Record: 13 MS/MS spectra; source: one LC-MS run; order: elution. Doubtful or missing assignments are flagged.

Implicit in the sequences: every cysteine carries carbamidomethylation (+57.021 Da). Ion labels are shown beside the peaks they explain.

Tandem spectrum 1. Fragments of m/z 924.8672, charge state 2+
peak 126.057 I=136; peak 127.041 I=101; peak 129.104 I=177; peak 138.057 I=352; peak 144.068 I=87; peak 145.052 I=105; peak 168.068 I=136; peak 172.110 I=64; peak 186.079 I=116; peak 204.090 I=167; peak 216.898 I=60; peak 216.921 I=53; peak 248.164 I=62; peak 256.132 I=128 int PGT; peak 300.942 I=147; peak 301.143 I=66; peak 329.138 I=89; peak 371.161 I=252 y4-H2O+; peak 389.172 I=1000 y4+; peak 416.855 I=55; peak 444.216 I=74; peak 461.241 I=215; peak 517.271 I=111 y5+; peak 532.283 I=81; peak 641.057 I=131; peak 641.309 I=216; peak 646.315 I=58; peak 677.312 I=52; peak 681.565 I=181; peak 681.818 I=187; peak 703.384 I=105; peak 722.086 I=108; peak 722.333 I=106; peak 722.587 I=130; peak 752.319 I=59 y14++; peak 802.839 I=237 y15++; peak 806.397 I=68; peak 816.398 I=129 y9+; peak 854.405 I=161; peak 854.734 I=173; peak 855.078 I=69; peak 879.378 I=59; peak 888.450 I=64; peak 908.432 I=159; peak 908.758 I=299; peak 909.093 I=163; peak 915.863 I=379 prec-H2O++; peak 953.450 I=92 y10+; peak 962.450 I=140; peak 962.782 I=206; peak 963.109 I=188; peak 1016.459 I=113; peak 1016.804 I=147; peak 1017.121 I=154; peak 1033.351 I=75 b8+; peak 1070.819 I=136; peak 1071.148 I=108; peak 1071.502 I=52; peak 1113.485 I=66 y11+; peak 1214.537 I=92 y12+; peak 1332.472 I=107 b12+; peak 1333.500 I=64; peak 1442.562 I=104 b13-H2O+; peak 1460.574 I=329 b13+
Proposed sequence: EDTCETCHGNGAKPGTD
How sure: probable, 90%
Error: +8.0 ppm; Bonds covered: 8 of 16; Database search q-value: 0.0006; Protein's organism: Carnobacterium maltaromaticum; Termini: one end was not made by the enzyme

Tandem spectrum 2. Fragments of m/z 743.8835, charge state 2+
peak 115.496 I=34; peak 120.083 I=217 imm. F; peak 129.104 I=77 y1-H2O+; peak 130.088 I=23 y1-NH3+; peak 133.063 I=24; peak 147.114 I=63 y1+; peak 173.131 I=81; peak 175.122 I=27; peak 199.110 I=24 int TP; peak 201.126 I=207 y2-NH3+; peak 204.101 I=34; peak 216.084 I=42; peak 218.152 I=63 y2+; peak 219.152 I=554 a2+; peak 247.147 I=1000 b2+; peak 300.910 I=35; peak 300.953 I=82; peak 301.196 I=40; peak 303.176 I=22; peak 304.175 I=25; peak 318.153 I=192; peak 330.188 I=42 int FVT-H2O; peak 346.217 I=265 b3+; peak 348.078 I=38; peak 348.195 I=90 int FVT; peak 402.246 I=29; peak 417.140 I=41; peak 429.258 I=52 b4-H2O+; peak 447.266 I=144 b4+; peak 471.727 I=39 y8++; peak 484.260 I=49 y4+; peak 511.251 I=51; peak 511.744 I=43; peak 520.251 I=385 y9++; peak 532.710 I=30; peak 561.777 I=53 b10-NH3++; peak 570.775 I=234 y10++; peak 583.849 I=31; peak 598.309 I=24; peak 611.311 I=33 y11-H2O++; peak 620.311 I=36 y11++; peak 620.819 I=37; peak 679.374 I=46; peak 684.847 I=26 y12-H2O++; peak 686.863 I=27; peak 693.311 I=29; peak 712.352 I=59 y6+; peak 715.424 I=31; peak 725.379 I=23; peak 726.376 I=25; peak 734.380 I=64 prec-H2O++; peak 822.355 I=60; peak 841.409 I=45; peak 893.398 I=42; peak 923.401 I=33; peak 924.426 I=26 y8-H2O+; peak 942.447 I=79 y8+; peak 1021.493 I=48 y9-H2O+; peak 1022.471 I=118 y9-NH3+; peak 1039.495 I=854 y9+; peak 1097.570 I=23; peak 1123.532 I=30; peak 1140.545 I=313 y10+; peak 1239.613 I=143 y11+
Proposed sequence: VFVTPTENNHEAK at M+1
How sure: secure, 99%
Bonds covered: 8 of 12; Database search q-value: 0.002; Protein's organism: Carnobacterium maltaromaticum

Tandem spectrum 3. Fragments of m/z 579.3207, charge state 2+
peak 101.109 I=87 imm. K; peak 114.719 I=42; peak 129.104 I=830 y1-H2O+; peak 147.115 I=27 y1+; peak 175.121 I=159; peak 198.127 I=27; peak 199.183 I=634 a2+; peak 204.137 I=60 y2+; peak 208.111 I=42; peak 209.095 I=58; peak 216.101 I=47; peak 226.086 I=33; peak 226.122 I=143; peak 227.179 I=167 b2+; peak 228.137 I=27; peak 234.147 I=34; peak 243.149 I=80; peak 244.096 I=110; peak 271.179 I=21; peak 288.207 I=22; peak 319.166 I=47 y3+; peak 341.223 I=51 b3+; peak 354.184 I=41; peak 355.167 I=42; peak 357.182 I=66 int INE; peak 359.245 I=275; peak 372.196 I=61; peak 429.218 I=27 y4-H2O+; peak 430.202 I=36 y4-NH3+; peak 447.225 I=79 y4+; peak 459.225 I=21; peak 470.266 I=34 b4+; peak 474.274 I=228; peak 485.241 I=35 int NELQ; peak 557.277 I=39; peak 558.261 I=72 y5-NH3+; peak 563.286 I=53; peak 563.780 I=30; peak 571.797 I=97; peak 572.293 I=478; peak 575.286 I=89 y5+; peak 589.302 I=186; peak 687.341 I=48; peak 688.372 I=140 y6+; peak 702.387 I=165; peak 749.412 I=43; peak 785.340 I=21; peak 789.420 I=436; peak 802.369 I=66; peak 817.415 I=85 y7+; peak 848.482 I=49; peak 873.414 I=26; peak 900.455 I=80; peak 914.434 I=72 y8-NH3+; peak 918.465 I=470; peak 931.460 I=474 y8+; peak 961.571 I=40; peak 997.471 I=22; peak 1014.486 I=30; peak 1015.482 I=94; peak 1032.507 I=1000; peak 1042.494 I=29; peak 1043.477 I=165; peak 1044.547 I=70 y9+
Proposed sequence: IINELQQN(+0.98)GK
How sure: secure, 99%
Error: +15.6 ppm; Bonds covered: 9 of 9; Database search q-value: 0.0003; Protein's organism: Carnobacterium maltaromaticum

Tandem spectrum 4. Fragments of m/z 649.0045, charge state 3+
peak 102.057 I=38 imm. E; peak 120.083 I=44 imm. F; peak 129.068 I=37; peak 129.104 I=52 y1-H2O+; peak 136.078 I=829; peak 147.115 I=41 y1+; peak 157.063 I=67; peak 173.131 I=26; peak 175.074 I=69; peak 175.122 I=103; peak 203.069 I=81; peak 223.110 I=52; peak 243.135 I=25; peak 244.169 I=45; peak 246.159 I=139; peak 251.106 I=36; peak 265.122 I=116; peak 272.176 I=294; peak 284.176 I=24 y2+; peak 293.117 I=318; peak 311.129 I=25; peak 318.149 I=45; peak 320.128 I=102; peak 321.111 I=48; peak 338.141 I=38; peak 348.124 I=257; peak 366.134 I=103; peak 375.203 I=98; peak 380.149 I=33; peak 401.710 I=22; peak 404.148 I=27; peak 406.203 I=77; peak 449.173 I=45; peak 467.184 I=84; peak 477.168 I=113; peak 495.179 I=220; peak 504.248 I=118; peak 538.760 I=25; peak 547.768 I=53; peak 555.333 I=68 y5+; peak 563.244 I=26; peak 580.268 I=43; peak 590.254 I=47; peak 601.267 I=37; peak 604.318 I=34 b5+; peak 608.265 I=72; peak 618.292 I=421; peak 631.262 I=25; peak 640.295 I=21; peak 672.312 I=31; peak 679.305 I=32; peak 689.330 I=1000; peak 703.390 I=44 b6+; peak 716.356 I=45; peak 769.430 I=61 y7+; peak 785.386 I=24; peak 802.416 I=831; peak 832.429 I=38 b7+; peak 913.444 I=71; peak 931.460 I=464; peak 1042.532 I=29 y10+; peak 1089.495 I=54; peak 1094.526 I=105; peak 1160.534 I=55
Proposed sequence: KFEQAVEAGSEN(+0.98)VASLHK
How sure: favoured, 75%

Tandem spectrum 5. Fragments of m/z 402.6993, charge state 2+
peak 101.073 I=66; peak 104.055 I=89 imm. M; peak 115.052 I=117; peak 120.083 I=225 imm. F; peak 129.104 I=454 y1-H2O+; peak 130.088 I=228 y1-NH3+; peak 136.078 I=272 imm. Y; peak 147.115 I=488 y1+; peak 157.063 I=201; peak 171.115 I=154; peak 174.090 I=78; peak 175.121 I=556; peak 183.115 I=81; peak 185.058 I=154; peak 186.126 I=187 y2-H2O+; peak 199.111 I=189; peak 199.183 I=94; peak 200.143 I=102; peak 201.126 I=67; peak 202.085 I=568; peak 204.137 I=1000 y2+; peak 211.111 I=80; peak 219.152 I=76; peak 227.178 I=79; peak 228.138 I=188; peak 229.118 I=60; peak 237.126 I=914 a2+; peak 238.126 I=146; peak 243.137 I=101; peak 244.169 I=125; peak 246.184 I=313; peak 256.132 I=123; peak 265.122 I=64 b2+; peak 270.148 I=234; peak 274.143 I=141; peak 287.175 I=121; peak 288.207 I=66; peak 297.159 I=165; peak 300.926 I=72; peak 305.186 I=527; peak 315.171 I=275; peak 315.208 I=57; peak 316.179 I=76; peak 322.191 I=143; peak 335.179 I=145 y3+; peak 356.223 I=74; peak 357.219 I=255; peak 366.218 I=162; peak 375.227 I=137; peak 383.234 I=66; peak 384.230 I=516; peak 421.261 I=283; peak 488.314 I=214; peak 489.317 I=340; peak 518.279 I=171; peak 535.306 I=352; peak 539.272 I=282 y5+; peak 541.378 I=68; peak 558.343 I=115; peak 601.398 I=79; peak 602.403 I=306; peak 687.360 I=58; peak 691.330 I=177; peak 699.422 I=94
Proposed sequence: TYGFMGK at M+1
How sure: probable, 90%
Bonds covered: 4 of 6; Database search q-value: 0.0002; Protein's organism: Carnobacterium maltaromaticum

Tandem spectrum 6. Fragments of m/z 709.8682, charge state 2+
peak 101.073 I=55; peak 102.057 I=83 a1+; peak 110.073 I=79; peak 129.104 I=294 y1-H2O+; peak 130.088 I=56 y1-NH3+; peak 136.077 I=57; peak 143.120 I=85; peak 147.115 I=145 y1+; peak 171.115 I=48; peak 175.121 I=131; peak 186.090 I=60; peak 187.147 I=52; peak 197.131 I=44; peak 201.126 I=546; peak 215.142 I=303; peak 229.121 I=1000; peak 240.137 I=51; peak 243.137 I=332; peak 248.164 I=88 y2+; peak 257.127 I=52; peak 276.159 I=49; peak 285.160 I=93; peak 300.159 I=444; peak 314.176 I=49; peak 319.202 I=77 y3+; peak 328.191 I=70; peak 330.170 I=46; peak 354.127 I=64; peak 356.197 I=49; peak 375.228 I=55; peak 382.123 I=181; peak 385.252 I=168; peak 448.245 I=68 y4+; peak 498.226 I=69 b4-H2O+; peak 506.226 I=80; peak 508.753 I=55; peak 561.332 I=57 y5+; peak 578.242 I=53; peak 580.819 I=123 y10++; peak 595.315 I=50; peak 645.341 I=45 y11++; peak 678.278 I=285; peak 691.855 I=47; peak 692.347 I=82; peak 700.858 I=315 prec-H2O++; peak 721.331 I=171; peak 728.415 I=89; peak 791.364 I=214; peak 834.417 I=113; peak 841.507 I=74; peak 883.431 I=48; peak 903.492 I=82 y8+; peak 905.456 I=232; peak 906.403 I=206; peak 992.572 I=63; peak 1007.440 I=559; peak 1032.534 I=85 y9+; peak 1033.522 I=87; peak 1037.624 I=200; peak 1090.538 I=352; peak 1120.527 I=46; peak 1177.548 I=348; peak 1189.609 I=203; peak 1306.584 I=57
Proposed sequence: EEKENEVIEATK
How sure: probable, 90%
Error: +19.9 ppm; Bonds covered: 9 of 11; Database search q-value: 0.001; Protein's organism: Carnobacterium maltaromaticum; Termini: one end was not made by the enzyme

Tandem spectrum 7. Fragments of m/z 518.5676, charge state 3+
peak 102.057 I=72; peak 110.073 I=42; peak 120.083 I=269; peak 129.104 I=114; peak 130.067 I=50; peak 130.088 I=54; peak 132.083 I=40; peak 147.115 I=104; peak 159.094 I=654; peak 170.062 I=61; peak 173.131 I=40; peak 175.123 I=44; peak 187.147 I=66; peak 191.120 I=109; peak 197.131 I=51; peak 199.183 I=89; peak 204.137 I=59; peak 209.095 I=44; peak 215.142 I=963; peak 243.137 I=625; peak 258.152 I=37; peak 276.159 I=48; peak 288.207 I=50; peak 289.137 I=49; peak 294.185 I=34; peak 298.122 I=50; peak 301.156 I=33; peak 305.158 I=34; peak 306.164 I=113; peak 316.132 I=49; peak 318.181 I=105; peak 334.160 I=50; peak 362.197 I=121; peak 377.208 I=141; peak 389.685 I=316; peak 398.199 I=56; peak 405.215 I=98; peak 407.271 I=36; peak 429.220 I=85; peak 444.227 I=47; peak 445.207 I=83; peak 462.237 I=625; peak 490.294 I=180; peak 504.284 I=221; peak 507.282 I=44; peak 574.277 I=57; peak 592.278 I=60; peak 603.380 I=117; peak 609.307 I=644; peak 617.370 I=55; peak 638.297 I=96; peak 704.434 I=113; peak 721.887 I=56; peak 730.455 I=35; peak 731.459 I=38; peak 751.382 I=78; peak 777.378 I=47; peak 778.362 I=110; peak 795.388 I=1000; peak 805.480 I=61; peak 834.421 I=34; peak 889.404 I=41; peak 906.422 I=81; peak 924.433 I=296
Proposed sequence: unassigned

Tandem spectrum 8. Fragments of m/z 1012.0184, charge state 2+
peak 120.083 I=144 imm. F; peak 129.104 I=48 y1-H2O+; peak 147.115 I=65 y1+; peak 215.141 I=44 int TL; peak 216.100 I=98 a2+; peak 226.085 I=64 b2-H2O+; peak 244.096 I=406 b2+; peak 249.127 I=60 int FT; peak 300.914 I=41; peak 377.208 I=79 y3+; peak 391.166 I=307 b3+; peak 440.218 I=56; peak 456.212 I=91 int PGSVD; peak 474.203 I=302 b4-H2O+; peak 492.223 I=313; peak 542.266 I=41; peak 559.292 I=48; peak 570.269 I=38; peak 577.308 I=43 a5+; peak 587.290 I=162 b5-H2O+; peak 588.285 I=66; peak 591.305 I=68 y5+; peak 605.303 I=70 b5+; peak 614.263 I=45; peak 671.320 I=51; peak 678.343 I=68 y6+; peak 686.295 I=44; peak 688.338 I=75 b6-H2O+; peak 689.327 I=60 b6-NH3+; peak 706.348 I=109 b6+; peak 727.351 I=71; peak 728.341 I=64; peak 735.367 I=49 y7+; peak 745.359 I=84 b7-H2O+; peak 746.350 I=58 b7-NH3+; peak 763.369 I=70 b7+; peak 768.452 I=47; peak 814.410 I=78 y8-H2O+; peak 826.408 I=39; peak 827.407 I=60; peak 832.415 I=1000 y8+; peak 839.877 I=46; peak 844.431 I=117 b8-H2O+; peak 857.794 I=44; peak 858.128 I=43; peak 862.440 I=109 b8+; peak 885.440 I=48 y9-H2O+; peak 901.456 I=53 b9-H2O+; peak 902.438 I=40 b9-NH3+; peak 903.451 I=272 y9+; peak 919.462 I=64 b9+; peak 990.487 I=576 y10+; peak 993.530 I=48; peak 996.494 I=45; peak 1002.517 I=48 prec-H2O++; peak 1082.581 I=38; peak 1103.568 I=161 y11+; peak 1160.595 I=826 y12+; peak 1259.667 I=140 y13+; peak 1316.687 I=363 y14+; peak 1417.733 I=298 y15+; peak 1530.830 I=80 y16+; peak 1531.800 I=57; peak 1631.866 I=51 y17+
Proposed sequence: NEFTLTGVGISAPGSVDTEK at M+1
How sure: secure, 99%
Bonds covered: 16 of 19; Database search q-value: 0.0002; Protein's organism: Carnobacterium maltaromaticum

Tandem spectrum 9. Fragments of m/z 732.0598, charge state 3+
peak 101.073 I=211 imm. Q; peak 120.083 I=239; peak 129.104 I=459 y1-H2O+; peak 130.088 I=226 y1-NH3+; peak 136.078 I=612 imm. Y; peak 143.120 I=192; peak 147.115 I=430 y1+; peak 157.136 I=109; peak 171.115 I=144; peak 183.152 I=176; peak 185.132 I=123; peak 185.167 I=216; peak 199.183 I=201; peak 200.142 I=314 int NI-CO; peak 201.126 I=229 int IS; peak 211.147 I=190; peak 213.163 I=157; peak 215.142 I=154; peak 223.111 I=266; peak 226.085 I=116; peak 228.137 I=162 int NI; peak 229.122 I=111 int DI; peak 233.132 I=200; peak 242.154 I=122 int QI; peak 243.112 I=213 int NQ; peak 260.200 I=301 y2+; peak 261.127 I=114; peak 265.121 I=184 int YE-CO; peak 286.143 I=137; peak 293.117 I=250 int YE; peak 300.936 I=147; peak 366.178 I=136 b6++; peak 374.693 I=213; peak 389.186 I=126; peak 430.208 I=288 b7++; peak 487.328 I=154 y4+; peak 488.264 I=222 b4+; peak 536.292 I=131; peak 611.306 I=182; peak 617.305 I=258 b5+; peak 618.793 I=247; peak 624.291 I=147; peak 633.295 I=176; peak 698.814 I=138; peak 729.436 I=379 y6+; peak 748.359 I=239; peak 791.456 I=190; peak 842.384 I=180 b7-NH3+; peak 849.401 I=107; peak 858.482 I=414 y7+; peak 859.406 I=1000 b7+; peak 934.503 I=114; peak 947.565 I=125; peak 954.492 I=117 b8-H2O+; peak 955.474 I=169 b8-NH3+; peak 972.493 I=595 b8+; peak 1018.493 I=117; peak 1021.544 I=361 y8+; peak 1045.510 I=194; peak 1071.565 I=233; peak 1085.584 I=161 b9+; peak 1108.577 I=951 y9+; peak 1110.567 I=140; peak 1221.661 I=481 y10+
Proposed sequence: KMDIENQIISYENQNILK at M+1
How sure: secure, 99%
Bonds covered: 12 of 17; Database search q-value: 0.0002; Protein's organism: Carnobacterium maltaromaticum

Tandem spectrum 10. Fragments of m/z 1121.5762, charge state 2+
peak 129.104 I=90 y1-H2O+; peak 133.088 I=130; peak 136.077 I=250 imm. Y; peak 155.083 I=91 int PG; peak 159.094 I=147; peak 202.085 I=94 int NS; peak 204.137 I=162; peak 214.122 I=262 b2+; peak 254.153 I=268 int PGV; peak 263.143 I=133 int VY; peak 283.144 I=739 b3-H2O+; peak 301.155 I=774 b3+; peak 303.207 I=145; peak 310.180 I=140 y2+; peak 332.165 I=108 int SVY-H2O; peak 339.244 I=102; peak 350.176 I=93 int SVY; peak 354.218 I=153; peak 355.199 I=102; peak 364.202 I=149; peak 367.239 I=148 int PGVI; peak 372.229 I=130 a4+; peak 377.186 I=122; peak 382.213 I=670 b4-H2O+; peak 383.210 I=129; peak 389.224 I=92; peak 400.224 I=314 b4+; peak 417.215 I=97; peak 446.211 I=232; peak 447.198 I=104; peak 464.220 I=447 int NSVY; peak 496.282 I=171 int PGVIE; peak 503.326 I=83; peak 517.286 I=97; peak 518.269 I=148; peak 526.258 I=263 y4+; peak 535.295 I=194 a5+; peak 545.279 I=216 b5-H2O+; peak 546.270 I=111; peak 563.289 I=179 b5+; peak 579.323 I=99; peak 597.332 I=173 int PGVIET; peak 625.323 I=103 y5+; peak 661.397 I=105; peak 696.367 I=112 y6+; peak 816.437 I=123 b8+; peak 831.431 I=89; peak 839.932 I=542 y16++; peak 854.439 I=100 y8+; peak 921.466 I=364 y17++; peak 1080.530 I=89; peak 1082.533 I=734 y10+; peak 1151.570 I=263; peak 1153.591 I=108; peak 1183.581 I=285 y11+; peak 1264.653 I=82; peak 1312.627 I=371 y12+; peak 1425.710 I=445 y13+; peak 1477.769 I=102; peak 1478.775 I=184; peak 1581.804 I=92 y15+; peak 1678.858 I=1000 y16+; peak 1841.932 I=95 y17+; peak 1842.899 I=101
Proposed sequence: VNSVYPGVIETPMSAAVSEYK at M+1
How sure: secure, 99%
Bonds covered: 14 of 20; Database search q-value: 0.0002; Protein's organism: Carnobacterium maltaromaticum

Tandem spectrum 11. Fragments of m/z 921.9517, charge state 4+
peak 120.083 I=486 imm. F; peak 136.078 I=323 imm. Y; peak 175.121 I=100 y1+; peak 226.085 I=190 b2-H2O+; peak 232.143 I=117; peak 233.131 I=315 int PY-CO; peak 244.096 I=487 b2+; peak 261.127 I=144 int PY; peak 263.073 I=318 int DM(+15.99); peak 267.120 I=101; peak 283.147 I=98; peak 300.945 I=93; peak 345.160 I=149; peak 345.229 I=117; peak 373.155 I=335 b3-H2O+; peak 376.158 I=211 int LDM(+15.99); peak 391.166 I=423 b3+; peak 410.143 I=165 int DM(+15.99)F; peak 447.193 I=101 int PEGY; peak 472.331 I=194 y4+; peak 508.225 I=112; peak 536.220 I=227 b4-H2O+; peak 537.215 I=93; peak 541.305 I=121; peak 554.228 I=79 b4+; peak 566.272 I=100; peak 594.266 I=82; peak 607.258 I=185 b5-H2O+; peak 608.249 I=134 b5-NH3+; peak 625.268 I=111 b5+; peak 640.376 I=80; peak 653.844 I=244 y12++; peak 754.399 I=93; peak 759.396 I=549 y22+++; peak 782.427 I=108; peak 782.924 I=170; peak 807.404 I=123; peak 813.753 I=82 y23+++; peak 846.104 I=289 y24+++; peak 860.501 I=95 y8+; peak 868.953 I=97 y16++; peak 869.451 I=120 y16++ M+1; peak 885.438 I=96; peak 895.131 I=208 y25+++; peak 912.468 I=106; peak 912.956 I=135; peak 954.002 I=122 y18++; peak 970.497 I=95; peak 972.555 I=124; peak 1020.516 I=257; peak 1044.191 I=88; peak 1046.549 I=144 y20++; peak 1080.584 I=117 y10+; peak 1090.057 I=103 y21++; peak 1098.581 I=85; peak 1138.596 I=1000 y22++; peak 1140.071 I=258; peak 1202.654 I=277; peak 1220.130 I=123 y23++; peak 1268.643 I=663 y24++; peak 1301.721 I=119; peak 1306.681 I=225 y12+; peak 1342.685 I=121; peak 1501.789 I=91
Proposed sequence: ENFYALDM(+15.99)FPYPSGQGLHVGHPEGYTATDILAR at M+2
How sure: secure, 99%
Bonds covered: 17 of 32; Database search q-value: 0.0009

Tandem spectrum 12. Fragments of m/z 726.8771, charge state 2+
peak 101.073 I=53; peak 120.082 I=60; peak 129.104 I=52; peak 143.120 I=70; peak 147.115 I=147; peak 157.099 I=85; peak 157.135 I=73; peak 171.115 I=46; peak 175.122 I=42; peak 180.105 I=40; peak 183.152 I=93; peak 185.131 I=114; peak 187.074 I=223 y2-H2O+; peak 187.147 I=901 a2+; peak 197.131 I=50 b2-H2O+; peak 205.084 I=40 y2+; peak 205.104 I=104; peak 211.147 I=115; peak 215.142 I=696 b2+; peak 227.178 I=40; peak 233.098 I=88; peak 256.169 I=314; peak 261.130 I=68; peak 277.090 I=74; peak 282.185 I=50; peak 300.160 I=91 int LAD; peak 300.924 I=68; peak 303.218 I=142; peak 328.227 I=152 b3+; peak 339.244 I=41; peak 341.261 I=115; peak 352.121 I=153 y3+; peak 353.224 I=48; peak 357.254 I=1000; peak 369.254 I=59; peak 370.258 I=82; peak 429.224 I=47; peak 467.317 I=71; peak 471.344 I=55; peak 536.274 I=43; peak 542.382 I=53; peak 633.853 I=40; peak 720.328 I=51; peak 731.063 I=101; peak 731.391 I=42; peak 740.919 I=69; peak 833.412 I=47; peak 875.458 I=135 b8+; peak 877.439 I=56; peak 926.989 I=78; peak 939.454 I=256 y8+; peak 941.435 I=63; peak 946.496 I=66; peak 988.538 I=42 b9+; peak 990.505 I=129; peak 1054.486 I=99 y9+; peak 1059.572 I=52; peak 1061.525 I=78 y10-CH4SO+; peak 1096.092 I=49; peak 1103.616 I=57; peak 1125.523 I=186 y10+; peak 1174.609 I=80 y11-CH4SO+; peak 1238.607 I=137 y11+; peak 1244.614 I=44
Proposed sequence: TLLADPELLLM(+15.99)EG with a sodium ion in place of a proton (+21.982 Da); the site is not settled
How sure: probable, 90%
Protein's organism: Carnobacterium maltaromaticum

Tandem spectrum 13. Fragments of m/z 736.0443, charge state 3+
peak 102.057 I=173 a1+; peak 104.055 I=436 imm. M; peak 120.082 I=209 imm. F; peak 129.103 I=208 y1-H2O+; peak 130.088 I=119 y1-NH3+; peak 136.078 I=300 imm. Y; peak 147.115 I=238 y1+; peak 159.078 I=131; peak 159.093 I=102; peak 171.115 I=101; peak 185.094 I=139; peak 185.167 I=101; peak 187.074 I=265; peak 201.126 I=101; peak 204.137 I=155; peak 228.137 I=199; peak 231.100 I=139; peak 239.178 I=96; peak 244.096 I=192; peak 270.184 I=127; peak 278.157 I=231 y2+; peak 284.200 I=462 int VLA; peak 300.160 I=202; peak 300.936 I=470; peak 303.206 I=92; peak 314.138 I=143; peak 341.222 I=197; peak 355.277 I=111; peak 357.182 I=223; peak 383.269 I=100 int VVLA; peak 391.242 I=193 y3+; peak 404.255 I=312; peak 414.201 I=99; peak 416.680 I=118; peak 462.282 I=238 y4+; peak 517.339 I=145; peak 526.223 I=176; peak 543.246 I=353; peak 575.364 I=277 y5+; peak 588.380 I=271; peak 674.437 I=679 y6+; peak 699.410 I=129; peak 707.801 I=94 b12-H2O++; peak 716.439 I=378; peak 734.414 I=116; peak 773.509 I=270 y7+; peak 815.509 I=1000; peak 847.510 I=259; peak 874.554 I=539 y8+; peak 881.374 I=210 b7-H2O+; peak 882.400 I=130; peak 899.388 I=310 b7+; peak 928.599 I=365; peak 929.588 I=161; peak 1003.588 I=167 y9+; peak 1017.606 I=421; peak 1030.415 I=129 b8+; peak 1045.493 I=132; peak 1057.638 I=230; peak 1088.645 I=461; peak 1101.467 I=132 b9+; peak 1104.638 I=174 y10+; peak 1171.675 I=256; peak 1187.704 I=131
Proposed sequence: ESFKDEYMATETVVLALMK at M+1
How sure: secure, 99%
Bonds covered: 12 of 18; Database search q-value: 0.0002; Protein's organism: Carnobacterium maltaromaticum

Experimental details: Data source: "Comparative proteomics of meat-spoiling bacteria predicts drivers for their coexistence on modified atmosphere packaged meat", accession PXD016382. Protease: trypsin. Note that the data were acquired on Q Exactive HF-X with HCD fragmentation.